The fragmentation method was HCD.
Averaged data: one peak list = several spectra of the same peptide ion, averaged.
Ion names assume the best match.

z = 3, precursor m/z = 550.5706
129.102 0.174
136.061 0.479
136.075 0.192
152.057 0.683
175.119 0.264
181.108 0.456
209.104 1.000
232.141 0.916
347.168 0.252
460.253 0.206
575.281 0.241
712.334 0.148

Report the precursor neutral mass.
Using (m/z − 1.00728) × 3, the mass is 1648.690 Da.

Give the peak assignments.
136.075: imm. Y
175.119: y1
181.108: a2
209.104: b2
232.141: y2
347.168: y3
460.253: y4
575.281: y5
712.334: y6

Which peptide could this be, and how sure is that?
HASASYSM[Oxidation]SHDLN[Deamidated]GR (prob. 99%)

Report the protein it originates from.
Outer membrane usher protein FimD (fimD, P30130), residues 616 to 630.

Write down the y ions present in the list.
y1, y2, y3, y4, y5 and y6.